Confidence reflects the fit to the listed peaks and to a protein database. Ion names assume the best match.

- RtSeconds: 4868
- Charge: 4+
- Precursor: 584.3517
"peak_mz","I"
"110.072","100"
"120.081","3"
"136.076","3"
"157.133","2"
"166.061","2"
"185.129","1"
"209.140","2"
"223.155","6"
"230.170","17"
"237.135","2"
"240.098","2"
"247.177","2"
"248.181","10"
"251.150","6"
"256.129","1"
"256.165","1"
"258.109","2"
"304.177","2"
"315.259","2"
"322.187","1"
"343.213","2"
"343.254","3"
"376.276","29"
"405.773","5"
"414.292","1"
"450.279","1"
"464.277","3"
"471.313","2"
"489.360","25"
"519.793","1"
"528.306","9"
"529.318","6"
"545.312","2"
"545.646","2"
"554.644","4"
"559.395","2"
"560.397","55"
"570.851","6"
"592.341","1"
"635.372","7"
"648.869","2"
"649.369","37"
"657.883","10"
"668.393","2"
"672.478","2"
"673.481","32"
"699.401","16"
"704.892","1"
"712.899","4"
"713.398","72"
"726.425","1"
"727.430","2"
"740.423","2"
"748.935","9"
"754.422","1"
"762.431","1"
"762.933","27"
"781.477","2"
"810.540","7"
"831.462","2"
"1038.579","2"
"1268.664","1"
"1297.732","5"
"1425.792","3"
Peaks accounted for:
376.276,y1
489.360,y2
560.397,y3
673.481,y4
810.540,y5
405.773,y5²⁺
343.254,b1
414.292,b2
529.318,b3
343.213,b4²⁺
464.277,b6²⁺
528.306,b8²⁺
1297.732,b10
649.369,b10²⁺
1425.792,b11
713.398,b11²⁺
762.933,b12²⁺
831.462,b13²⁺
554.644,b13³⁺
592.341,b14³⁺
668.393,b4-NH3
781.477,b5-NH3
1038.579,b8-NH3
519.793,b8-NH3²⁺
704.892,b11-NH3²⁺
754.422,b12-NH3²⁺
315.259,a1
157.133,internal-LA-CO
185.129,internal-LA
209.140,internal-VH-CO
223.155,internal-HL-CO
237.135,internal-VH
240.098,internal-EQ-H2O
251.150,internal-HL
258.109,internal-EQ
322.187,internal-HLA
110.072,immonium H
230.170,tag ion
Leading candidate: (tmt)-IADRLEAGLEQVHLALK(tmt)
How sure: confident, 99%
Other contenders: none
Monoisotopic mass: 2333.3837 Da; Mass error: -2.6 ppm; Share of listed intensity explained: 83%; Measured neutral mass: 2333.378 Da; Residues whose order the peaks leave open: L5-E6, A7-G8, L9-E10

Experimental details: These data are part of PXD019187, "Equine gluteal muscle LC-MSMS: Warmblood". The sample material stems from Equus caballus. Recorded for this sample: strain: Warmblood; material: gluteus medius muscle; mixed groups: myofibrillar myopathy and control horses in one TMT10 set; extract: RIPA buffer protein extract, tryptic peptides. The proteins were cleaved with trypsin. Acquisition was done on Q Exactive HF.